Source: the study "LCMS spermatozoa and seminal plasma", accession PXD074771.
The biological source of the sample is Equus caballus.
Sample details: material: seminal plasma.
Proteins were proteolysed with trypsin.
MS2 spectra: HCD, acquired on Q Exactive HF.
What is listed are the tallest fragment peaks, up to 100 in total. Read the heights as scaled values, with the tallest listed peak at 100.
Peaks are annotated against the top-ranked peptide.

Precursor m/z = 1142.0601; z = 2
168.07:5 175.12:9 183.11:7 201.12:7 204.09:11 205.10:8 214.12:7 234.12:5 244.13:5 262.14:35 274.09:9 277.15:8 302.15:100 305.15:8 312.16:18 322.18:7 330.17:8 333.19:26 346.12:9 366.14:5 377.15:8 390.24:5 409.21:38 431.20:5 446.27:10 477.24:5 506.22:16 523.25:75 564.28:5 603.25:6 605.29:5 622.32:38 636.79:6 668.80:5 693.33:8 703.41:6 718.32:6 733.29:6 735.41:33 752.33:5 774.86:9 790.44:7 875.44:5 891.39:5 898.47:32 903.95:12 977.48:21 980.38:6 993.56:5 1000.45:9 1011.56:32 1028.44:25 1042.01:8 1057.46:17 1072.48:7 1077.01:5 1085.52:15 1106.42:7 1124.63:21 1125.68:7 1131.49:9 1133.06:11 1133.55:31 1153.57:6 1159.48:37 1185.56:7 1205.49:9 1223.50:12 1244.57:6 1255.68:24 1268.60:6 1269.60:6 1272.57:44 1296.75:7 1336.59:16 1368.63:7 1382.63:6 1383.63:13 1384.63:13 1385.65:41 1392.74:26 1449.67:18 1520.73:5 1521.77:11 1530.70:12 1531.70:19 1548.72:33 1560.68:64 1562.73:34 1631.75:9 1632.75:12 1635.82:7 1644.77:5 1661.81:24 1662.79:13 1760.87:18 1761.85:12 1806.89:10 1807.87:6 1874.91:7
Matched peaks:
y2 262.14
y3 409.21
y4 523.25
y5 622.32
y6 735.41
y7 898.47
y9 1124.63
y10 1255.68
y11 1392.74
y12 1521.77
y13 1635.82
y14^2+ 875.44
y15 1806.89
y15^2+ 903.95
y16^2+ 977.48
y17^2+ 1042.01
y18^2+ 1085.52
b2 201.12
b3 330.17
b8 891.39
b9 1028.44
b10 1159.48
b11 1272.57
b11^2+ 636.79
b12 1385.65
b12^2+ 693.33
b13 1548.72
b13^2+ 774.86
b14 1661.81
b15 1760.87
b16 1874.91
y2-18 244.13
y4-17 506.22
y5-17 605.29
y18-17^2+ 1077.01
b2-18 183.11
b3-18 312.16
b12-17 1368.63
b13-18 1530.70
b13-17 1531.70
b14-17 1644.77
a9 1000.45
a10 1131.49
a11 1244.57
a13 1520.73
precursor-18^2+ 1133.06
precursor-17^2+ 1133.55
int FG 205.10
int VN 214.12
int LY 277.15
int NFD 377.15
int ILY 390.24
Sequences that fit:
#1 ISEFGNNEHMILYLVNFDK, probability 0.99
Mods: none
Molecular formula: C104H155N25O31S
Monoisotopic mass: 2282.1042 Da
Bonds covered: 17 of 18
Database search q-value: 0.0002
Order taken from the database: D18-K19